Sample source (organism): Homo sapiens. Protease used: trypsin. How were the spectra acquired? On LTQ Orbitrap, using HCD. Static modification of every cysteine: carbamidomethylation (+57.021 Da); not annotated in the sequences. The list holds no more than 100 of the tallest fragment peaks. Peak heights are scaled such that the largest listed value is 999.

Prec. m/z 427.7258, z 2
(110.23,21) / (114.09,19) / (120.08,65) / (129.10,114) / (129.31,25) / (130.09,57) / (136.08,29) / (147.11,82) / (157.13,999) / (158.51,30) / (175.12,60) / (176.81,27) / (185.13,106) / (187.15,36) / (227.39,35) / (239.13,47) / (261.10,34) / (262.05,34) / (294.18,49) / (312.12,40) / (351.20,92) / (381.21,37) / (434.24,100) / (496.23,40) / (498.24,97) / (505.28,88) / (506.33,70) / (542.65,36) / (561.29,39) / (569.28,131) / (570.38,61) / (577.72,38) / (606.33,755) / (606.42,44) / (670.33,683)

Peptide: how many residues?
The peptide has 8 residues.

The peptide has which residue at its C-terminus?
Lysine (K)

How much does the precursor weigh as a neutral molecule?
It is 853.437 Da, since (m/z − 1.00728) × 2 gives that value.

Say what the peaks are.
147.11 -> y1, 294.18 -> y2, 351.20 -> y3, 498.24 -> y4, 569.28 -> y5, 670.33 -> y6, 185.13 -> b2, 129.10 -> y1-18, 130.09 -> y1-17, 434.24 -> y4-64, 505.28 -> y5-64, 606.33 -> y6-64, 157.13 -> a2, 120.08 -> immonium F

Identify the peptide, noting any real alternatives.
AITAM[Oxidation]GFK (99%)

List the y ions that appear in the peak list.
y1, y2, y3, y4, y5 and y6.